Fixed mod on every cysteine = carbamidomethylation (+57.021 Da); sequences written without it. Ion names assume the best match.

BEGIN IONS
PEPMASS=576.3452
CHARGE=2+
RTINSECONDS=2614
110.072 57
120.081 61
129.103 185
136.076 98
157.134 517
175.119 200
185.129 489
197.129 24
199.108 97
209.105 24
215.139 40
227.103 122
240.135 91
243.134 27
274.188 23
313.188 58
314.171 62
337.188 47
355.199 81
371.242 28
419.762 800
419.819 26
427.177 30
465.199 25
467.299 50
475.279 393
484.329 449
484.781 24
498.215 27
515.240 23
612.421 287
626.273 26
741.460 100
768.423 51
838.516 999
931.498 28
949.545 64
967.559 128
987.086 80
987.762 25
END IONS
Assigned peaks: 175.12 [y1 +R] | 274.19 [y2 +V] | 484.33 [y4 +PL] | 612.42 [y5 +K] | 741.46 [y6 +E] | 838.52 [y7 +P] | 419.76 [y7^2] | 967.56 [y8 +E] | 185.13 [b2 +AL] | 314.17 [b3 +E] | 467.30 [y4-NH3] | 949.55 [y8-H2O] | 475.28 [y8-H2O^2] | 157.13 [a2] | 199.11 [int(EP-CO)] | 215.14 [int(LE-CO)] | 227.10 [int(EP)] | 243.13 [int(LE)] | 337.19 [int(PEK-H2O)] | 355.20 [int(PEK)]
Sequence: ALEPEKPLVR, 99%
Mods: none
Calculated monoisotopic mass: 1150.6710 Da
Mass error: +4.2 ppm
Share of listed intensity explained: 83%
Bonds covered: 7 of 9
Measured neutral mass: 1150.676 Da
Residues the ladder does not order: A1-L2, P7-L8

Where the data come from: The sample was taken from Homo sapiens. Precursors were fragmented using HCD.